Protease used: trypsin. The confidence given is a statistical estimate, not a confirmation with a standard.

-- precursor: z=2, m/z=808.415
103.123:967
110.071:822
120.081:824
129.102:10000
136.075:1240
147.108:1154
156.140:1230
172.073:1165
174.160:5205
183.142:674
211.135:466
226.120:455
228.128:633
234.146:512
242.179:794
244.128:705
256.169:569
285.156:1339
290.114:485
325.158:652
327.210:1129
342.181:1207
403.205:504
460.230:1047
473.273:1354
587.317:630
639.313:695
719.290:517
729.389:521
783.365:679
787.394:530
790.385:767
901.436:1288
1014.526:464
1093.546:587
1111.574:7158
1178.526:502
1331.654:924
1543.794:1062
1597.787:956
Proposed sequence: NGLGYPINEANPAASK (high)
Mods: none
Elemental formula: C70H110N20O24
Backbone bonds with an ion: 10 of 15
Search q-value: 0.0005
Neutral mass: 1614.815 Da
Stretches of unproven order: N1-G2, E9-A10, P12-A14, S15-K16
Peak annotations:
103.123:967 = ?
110.071:822 = ?
120.081:824 = ?
129.102:10000 = y1-H2O
136.075:1240 = imm(Y)
147.108:1154 = ?
156.140:1230 = ?
172.073:1165 = b2
174.160:5205 = ?
183.142:674 = ?
211.135:466 = ?
226.120:455 = ?
228.128:633 = ?
234.146:512 = y2
242.179:794 = ?
244.128:705 = ?
256.169:569 = ?
285.156:1339 = b3
290.114:485 = ?
325.158:652 = ?
327.210:1129 = ?
342.181:1207 = b4
403.205:504 = ?
460.230:1047 = ?
473.273:1354 = y5
587.317:630 = y6
639.313:695 = internal PINEAN
719.290:517 = ?
729.389:521 = ?
783.365:679 = ?
787.394:530 = y8
790.385:767 = ?
901.436:1288 = y9
1014.526:464 = y10
1093.546:587 = y11-H2O
1111.574:7158 = y11
1178.526:502 = ?
1331.654:924 = y13
1543.794:1062 = ?
1597.787:956 = ?